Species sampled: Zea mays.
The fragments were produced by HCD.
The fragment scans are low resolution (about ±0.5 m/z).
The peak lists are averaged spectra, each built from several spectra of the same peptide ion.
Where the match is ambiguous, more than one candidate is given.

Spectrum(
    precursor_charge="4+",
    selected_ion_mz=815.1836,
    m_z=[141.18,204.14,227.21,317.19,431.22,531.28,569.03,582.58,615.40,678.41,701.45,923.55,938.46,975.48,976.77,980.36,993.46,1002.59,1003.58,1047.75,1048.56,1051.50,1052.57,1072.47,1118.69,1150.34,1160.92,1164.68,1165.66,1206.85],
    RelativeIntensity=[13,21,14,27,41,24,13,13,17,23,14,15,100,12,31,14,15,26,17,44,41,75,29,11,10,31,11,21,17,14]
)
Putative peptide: KPAEDGQLVILAAGN[+0.9840]KPLYDGM[+15.9949]IPAFDVLGK (prob. 90%)
Modifications: deamidation on N15 and oxidation on M22 | Molecular formula: C148H237N35O45S | Explained intensity: 64% | Residues the ladder does not order: K1-V9, G14-M22, P24-A25, D27-V28, G30-K31
Peak labels:
204.14 → y_2
317.19 → y_3
531.28 → y_5
582.58 → y_11++ or b_11++
678.41 → y_6
938.46 → b_9
976.77 → y_18++
1047.75 → y_20++
1051.50 → b_10
1052.57 → b_10 isotope
1150.34 → b_22++
1160.92 → y_22++
1164.68 → b_11
1165.66 → b_11 isotope
1206.85 → b_23++